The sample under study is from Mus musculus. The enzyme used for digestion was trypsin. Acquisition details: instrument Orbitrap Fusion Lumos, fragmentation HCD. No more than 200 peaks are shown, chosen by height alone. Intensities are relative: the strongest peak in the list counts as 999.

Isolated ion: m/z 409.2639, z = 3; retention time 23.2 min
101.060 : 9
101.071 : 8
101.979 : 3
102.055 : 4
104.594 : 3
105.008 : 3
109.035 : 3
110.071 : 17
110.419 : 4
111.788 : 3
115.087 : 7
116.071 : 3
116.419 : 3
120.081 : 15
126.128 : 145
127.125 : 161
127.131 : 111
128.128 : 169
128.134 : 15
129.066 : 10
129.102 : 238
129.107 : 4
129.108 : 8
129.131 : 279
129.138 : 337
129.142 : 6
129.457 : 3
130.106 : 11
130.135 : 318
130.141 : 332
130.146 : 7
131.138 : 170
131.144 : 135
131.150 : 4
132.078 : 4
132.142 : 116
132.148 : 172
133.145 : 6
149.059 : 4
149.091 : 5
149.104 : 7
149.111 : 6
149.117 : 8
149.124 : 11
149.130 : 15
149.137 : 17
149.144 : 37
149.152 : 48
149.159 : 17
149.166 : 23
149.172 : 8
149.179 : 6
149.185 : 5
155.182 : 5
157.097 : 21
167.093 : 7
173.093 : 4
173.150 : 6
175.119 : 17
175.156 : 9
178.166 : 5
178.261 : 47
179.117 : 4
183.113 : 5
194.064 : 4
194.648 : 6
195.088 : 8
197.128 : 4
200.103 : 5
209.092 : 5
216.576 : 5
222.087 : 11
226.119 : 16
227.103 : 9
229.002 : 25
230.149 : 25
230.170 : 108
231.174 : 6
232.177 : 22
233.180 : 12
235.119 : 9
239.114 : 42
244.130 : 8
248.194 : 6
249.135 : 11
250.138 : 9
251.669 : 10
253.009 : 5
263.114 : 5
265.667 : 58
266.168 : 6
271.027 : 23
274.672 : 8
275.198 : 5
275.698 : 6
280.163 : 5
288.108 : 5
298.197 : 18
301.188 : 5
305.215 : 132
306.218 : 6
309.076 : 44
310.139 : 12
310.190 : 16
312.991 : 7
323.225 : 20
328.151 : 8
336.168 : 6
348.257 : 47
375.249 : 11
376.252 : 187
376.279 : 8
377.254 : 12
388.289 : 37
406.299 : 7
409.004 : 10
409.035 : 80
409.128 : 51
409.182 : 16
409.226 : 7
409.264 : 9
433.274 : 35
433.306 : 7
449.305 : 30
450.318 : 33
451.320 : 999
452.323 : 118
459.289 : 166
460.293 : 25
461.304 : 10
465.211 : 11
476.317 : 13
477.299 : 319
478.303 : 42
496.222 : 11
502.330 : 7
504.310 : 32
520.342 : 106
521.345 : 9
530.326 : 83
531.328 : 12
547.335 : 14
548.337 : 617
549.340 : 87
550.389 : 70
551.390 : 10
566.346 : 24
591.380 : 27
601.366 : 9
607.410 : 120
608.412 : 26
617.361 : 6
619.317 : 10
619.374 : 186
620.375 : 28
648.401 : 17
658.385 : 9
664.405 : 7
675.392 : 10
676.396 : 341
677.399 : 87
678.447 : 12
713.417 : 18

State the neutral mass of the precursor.
1224.770 Da, which is the difference m/z − 1.00728 multiplied by 3.

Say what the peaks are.
451.320 [y1 +K(tmtpro)]; 550.389 [y2 +V]; 275.698 [y2^2]; 607.410 [y3 +G]; 678.447 [y4 +A]; 375.249 [y5^2 +A]; 376.252 [b1 +(tmtpro)-A]; 477.299 [b2 +T]; 548.337 [b3 +A]; 619.374 [b4 +A]; 676.396 [b5 +G]; 459.289 [b2-H2O]; 530.326 [b3-H2O]; 601.366 [b4-H2O]; 658.385 [b5-H2O]; 348.257 [a1]; 449.305 [a2]; 520.342 [a3]; 591.380 [a4]; 648.401 [a5]; 409.264 [precursor^3]; 101.071 [AG-CO internal]; 129.066 [AG internal]; 129.102 [GV-CO internal]; 157.097 [GV internal]; 173.093 [TA internal]; 200.103 [AAG internal]; 226.119 [TAA-H2O internal]; 244.130 [TAA internal]; 305.215 [whole tag]; 126.128 [reporter]; 127.125 [reporter]; 127.131 [reporter]; 128.128 [reporter]; 128.134 [reporter]; 129.131 [reporter]; 129.138 [reporter]; 129.142 [reporter]; 130.135 [reporter]; 130.141 [reporter]; 130.146 [reporter]; 131.138 [reporter]; 131.144 [reporter]; 131.150 [reporter]; 132.142 [reporter]; 132.148 [reporter]; 133.145 [reporter]; 306.218 [whole tag iso1]; 377.254 [b1 iso1]; 452.323 [y1 iso1]; 460.293 [b2-H2O iso1]; 478.303 [b2 iso1]; 521.345 [a3 iso1]; 531.328 [b3-H2O iso1]; 549.340 [b3 iso1]; 551.390 [y2 iso1]; 608.412 [y3 iso1]; 620.375 [b4 iso1]; 677.399 [b5 iso1]

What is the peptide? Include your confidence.
(tmtpro)-ATAAGVK(tmtpro) - secure, 99%

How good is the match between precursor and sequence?
The m/z should be 409.2635 in theory, so the error is +0.9 ppm.

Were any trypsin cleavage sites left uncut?
None present.

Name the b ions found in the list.
b1, b2, b3, b4 and b5.

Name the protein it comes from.
Proteasome subunit alpha type-6 (Psma6, Q9QUM9), residues 165 to 171.